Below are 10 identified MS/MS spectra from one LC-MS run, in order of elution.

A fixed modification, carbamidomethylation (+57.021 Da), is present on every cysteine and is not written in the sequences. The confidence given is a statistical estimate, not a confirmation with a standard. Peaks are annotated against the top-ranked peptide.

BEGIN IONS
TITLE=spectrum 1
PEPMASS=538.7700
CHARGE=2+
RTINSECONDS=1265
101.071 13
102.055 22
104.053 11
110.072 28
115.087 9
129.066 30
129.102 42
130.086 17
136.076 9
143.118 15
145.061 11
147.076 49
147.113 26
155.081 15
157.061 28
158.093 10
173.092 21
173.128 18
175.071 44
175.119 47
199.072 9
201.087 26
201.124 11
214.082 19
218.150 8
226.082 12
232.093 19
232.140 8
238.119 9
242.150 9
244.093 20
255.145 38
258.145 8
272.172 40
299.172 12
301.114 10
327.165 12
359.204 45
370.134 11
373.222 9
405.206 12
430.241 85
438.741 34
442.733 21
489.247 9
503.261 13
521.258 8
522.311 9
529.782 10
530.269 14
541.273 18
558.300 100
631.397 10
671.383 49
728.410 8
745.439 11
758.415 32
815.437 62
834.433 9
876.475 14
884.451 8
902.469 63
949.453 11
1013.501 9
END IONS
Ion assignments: {"101.071": "Imm-Q", "145.061": "SG internal", "147.076": "a2", "157.061": "b2-18", "158.093": "y1-17", "173.128": "SL-28 internal", "175.071": "b2", "175.119": "y1", "201.124": "SL internal", "214.082": "SSG-18 internal", "232.093": "SSG internal", "242.150": "LQ internal", "244.093": "b3-18", "255.145": "y2-17", "258.145": "GSL internal", "272.172": "y2", "301.114": "b4-18", "359.204": "y3", "430.241": "y4", "442.733": "y9-18^2", "541.273": "y5-17", "558.300": "y5", "671.383": "y6", "758.415": "y7", "815.437": "y8", "884.451": "y9-18", "902.469": "y9"}
Shortlist:
1) SSSGSLQASPR 99%

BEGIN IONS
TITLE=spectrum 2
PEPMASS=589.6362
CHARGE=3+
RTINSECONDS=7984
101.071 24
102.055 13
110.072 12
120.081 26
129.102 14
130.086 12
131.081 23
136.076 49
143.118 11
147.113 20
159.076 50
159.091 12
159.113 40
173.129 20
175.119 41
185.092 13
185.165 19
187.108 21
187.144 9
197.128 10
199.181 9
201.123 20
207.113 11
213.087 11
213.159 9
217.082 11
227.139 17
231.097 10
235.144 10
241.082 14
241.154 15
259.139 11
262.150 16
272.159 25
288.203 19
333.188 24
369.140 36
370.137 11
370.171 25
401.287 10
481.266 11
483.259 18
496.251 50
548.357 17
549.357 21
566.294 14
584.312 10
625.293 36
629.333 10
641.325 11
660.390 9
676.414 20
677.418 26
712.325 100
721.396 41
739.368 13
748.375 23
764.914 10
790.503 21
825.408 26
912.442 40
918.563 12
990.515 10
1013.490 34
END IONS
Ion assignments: {"101.071": "Imm-Q", "102.055": "Imm-E", "131.081": "a2", "136.076": "Imm-Y", "159.076": "b2", "173.129": "SL-28 internal", "175.119": "y1", "185.092": "PS internal", "201.123": "SL internal", "217.082": "SE internal", "262.150": "y2", "272.159": "b3", "333.188": "y3", "370.171": "PSGQ internal", "483.259": "PSGQL internal", "496.251": "y4", "625.293": "y5", "641.325": "b7", "712.325": "y6", "739.368": "y14-18^2", "748.375": "y14^2", "825.408": "y7", "912.442": "y8", "1013.490": "y9"}
Shortlist:
1) SALPSGQLTSLSEYASR 99%

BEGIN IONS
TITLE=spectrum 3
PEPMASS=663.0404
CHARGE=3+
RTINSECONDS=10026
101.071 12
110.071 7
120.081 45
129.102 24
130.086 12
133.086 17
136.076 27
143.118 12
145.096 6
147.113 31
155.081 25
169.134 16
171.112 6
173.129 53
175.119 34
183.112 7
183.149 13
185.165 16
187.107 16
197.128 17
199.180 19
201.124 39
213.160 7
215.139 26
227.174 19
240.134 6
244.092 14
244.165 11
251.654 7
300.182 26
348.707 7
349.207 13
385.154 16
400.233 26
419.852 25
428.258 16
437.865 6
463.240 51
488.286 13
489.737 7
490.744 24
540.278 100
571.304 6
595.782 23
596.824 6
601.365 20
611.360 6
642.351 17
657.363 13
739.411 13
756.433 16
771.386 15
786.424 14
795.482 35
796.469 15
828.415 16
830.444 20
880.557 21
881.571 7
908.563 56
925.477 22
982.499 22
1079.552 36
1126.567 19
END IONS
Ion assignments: {"175.119": "y1", "400.233": "y4", "463.240": "y9^2", "488.286": "PPPPV internal", "540.278": "y11^2", "596.824": "y12^2", "642.351": "y6", "657.363": "parent-17^3", "795.482": "b8", "828.415": "y8", "908.563": "b9", "925.477": "y9", "982.499": "y10", "1079.552": "y11"}
Shortlist:
1) PPLPPPPVLPGPGEELPGAR 90%

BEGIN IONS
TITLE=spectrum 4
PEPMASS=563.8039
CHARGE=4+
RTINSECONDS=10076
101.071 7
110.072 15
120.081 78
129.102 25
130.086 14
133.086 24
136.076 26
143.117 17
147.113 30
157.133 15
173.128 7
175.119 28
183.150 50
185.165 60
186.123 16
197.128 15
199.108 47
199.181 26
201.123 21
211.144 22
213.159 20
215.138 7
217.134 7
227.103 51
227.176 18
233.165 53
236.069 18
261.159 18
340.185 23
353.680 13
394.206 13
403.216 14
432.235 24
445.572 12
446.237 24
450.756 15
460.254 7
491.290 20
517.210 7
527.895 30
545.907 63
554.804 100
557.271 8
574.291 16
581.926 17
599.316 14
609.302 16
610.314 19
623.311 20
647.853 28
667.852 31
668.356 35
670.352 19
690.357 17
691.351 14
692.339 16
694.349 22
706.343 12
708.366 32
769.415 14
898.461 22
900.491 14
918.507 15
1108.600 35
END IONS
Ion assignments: {"110.072": "Imm-H", "129.102": "y1-18", "130.086": "y1-17", "147.113": "y1", "185.165": "a2", "213.159": "b2", "340.185": "LPE internal", "394.206": "b8-18^2", "403.216": "b8^2", "445.572": "y12^3", "450.756": "b9-18^2", "554.804": "y10^2", "599.316": "y5", "609.302": "b6", "610.314": "y11-18^2", "667.852": "y12^2", "668.356": "y12^2+i", "670.352": "y6", "690.357": "b7-18", "708.366": "b7", "769.415": "y7", "898.461": "y8", "900.491": "b9-18", "918.507": "b9", "1108.600": "y10"}
Shortlist:
1) VLDGHSVPLPEPLEVAHDLSK 99%

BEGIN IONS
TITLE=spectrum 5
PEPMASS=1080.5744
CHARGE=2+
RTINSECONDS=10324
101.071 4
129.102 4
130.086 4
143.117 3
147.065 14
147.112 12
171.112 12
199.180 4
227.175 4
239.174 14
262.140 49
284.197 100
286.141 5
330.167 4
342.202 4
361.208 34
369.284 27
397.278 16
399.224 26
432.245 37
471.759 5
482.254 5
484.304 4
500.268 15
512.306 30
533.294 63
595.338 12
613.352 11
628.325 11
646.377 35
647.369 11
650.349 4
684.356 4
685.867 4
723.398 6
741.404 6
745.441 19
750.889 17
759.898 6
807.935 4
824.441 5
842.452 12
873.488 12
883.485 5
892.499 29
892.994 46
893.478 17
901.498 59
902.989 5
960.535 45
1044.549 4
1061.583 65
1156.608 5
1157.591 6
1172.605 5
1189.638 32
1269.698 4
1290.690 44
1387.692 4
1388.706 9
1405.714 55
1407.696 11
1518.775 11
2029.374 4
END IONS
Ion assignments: {"101.071": "Imm-Q", "129.102": "y1-18", "130.086": "y1-17", "143.117": "LG-28 internal", "147.112": "y1", "171.112": "LG internal", "199.180": "LL-28 internal", "227.175": "LL internal", "262.140": "y2", "284.197": "LGL internal", "286.141": "AVD internal", "330.167": "LDT internal", "342.202": "LLD internal", "361.208": "y3", "397.278": "LGLL internal", "399.224": "GLLD internal", "432.245": "y4", "471.759": "y9-18^2", "533.294": "y5", "646.377": "y6", "745.441": "y7", "750.889": "y14-18^2", "759.898": "y14^2", "807.935": "y15-17^2", "892.499": "y17-18^2", "892.994": "y17-17^2", "901.498": "y17^2", "960.535": "y9", "1044.549": "y10-17", "1061.583": "y10", "1172.605": "y11-17", "1189.638": "y11", "1290.690": "y12", "1387.692": "y13-18", "1388.706": "y13-17", "1405.714": "y13"}
Shortlist:
1) [Acetyl]-CRLGLLDTQTSQVLTAVDK 99%

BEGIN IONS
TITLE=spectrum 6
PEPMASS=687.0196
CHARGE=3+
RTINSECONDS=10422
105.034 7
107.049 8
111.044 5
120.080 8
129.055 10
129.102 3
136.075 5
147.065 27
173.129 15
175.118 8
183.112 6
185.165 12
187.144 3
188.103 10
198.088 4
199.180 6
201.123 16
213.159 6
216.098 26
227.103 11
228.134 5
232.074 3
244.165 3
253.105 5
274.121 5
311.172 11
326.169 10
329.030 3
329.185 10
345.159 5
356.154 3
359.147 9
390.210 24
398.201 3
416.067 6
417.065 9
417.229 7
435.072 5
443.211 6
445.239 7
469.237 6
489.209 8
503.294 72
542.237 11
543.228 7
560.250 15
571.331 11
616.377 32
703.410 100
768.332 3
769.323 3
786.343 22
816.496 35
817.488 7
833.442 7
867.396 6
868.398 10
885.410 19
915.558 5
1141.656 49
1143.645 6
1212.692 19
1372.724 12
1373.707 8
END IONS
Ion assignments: {"173.129": "IS-28 internal", "175.118": "y1", "183.112": "IS-18 internal", "185.165": "VI-28 internal", "188.103": "NT-28 internal", "198.088": "NT-18 internal", "201.123": "IS internal", "213.159": "VI internal", "216.098": "NT internal", "227.103": "PE internal", "228.134": "IN internal", "232.074": "CA internal", "274.121": "LC internal", "326.169": "PEV internal", "345.159": "LCA internal", "359.147": "b2", "390.210": "y3", "489.209": "NTLC internal", "503.294": "y4", "571.331": "y10^2", "616.377": "y5", "703.410": "y6", "816.496": "y7", "915.558": "y8", "1141.656": "y10", "1212.692": "y11", "1372.724": "y12"}
Shortlist:
1) [Acetyl]-CRNTLCAPEVISLINTR 99%

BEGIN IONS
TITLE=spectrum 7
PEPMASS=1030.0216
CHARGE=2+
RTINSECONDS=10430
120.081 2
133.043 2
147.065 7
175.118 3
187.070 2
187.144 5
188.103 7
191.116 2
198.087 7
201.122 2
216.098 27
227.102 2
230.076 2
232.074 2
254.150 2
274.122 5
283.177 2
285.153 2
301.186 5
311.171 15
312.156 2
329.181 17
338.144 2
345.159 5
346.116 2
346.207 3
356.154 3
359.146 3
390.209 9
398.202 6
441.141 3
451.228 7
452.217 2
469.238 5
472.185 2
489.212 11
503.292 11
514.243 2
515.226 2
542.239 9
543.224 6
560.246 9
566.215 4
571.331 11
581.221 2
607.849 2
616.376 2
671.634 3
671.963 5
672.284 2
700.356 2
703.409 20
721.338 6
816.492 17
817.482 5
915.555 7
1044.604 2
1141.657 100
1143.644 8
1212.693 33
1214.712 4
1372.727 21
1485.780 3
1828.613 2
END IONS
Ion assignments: {"133.043": "Imm-C(cam)", "175.118": "y1", "188.103": "NT-28 internal", "198.087": "NT-18 internal", "201.122": "IS internal", "216.098": "NT internal", "227.102": "PE internal", "232.074": "CA internal", "274.122": "LC internal", "311.171": "NTL-18 internal", "329.181": "NTL internal", "345.159": "LCA internal", "359.146": "b2", "390.209": "y3", "489.212": "NTLC internal", "503.292": "y4", "571.331": "y10^2", "616.376": "y5", "703.409": "y6", "816.492": "y7", "915.555": "y8", "1044.604": "y9", "1141.657": "y10", "1212.693": "y11", "1372.727": "y12"}
Shortlist:
1) [Acetyl]-CRNTLCAPEVISLINTR 99%

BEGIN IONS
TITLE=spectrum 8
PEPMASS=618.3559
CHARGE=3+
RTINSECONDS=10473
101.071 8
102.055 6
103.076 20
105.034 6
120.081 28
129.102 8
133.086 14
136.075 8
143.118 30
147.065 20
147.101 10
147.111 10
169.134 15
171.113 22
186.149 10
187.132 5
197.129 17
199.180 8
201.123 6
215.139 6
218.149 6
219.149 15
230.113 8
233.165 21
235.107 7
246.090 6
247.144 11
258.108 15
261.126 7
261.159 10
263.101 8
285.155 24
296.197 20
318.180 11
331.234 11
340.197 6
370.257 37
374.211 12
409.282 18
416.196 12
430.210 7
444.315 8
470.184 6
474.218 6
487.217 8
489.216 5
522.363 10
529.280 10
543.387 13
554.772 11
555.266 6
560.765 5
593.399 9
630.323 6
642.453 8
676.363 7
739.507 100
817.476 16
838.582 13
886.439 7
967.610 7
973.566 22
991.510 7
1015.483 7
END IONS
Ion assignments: {"101.071": "Imm-Q", "102.055": "Imm-E", "129.102": "y1-18", "143.118": "a2", "147.111": "y1", "169.134": "VP-28 internal", "171.113": "b2", "197.129": "VP internal", "201.123": "y2-17", "215.139": "LT internal", "218.149": "y2", "230.113": "TQ internal", "246.090": "NM internal", "258.108": "QE internal", "285.155": "b3", "296.197": "VPV internal", "331.234": "y3", "370.257": "y7^2", "409.282": "PVVI internal", "416.196": "b4", "444.315": "y4", "487.217": "TQQE internal", "522.363": "PVVIL internal", "529.280": "b5", "543.387": "y5", "593.399": "PVVILA internal", "630.323": "b6", "642.453": "y6", "739.507": "y7", "838.582": "y8", "886.439": "b8", "967.610": "y9", "1015.483": "b9"}
Shortlist:
1) AVNMLTQQEVPVVILAK 99%

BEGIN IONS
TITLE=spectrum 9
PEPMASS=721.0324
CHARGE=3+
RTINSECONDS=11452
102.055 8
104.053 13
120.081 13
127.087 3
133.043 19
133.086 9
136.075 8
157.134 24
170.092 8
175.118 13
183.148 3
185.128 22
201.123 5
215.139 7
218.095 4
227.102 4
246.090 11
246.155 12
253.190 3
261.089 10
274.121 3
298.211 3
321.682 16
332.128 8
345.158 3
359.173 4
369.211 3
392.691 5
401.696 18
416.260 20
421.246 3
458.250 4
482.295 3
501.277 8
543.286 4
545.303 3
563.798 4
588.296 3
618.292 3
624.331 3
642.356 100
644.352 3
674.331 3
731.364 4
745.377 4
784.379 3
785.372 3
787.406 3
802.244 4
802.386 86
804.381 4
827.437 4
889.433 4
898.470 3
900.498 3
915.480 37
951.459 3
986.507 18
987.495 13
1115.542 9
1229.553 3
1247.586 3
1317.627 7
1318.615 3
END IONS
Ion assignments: {"102.055": "Imm-E", "104.053": "Imm-M", "133.043": "Imm-C(cam)", "157.134": "a2", "175.118": "y1", "185.128": "b2", "215.139": "IT internal", "218.095": "NM-28 internal", "227.102": "PE internal", "246.090": "NM internal", "246.155": "y2", "261.089": "ME internal", "274.121": "IC internal", "298.211": "b3", "321.682": "y6^2", "332.128": "AME internal", "345.158": "NMV internal", "392.691": "y7-18^2", "401.696": "y7^2", "416.260": "y4", "482.295": "b5-18", "545.303": "y5", "642.356": "y6", "784.379": "y7-18", "802.386": "y7", "827.437": "b8-17", "898.470": "b9-17", "986.507": "y9", "1115.542": "y10", "1229.553": "y11-17", "1317.627": "y12"}
Shortlist:
1) ALITTNMVAMEAICPEGIAR 99%

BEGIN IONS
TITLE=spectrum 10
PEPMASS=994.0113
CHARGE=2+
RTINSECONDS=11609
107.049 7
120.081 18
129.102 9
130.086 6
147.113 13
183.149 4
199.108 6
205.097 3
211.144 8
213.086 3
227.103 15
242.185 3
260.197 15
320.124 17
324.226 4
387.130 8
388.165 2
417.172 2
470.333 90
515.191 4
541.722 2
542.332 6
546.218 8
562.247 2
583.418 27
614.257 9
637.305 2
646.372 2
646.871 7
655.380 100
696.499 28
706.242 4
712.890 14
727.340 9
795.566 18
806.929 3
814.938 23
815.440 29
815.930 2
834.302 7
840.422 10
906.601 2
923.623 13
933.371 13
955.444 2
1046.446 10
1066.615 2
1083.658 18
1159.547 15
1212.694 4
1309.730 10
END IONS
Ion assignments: {"120.081": "Imm-F", "129.102": "y1-18", "130.086": "y1-17", "147.113": "y1", "183.149": "LP-28 internal", "199.108": "PE-28 internal", "205.097": "FG internal", "211.144": "LP internal", "213.086": "DP internal", "227.103": "PE internal", "242.185": "y2-18", "260.197": "y2", "320.124": "FGD internal", "324.226": "ILP internal", "387.130": "PEC internal", "388.165": "CQV internal", "470.333": "y4", "515.191": "PECQ internal", "542.332": "y9^2", "546.218": "b4-17", "583.418": "y5", "614.257": "PECQV internal", "646.372": "y11-18^2", "646.871": "y11-17^2", "655.380": "y11^2", "696.499": "y6", "712.890": "y12^2", "727.340": "PECQVI internal", "795.566": "y7", "814.938": "y14^2", "815.440": "y14^2+i", "906.601": "y8-17", "923.623": "y8", "1083.658": "y9", "1212.694": "y10"}
Shortlist:
1) [Acetyl]-CRFGDPECQVILPLLK 99%

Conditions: The sample analysed here came from Homo sapiens. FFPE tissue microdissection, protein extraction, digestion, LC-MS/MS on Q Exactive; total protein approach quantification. Conditions of this sample: material: colorectal tissue, microdissected cells (FFPE); clinical group: adenoma. Which fragmentation method? HCD.